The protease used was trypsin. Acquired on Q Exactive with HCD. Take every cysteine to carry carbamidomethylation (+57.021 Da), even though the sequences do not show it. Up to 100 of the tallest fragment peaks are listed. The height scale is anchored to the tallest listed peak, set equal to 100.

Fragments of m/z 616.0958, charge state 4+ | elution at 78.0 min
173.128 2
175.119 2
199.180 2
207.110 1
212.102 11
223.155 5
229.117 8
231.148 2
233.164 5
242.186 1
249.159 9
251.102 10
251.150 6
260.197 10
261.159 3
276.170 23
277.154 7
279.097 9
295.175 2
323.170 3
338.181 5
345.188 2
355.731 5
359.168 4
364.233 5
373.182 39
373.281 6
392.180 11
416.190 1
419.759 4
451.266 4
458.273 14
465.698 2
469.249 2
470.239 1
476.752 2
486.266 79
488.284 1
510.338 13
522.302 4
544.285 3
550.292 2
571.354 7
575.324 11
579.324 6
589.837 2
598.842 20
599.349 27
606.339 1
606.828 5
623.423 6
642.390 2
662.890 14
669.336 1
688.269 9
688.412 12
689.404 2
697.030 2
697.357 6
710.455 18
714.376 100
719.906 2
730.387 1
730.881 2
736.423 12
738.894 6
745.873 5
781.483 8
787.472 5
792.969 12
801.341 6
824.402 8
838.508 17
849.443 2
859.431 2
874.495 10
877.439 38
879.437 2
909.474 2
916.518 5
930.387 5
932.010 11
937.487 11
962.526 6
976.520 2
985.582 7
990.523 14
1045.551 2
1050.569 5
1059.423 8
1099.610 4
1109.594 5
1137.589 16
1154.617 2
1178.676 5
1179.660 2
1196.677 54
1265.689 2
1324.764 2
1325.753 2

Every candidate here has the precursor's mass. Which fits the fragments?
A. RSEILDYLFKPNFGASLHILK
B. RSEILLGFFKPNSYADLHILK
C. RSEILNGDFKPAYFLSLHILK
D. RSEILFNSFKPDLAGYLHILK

Answer: A

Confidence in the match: 0.99
Ion assignments: 212.10 int(PN), 223.16 int(LH-CO), 229.12 int(LD), 233.16 int(LF-CO), 242.19 y2-H2O, 249.16 int(YL-CO), 251.10 int(DY-CO), 251.15 int(LH), 260.20 y2, 261.16 int(LF), 276.17 int(FK), 277.15 int(YL), 279.10 int(DY), 338.18 int(SLH), 345.19 a3, 355.73 y6 2+, 359.17 int(PNF), 364.23 int(LHI), 373.18 b3, 373.28 y3, 392.18 int(LDY), 416.19 int(PNFG), 419.76 y8 2+, 451.27 int(SLHI), 458.27 a4, 486.27 b4, 510.34 y4, 571.35 a5, 589.84 y11-H2O 2+, 598.84 y11 2+, 599.35 b5, 623.42 y5, 662.89 y12 2+, 697.03 b18 3+, 710.46 y6, 714.38 b6, 730.39 b12-NH3 2+, 736.42 y13 2+, 738.89 b12 2+, 792.97 y14 2+, 838.51 y8, 849.44 a7, 859.43 b7-H2O, 874.50 y15 2+, 877.44 b7, 932.01 y16 2+, 962.53 a8, 976.52 b17 2+, 985.58 y9, 990.52 b8, 1109.59 a9, 1137.59 b9, 1178.68 y11-H2O, 1179.66 y11-NH3, 1196.68 y11, 1265.69 b10, 1324.76 y12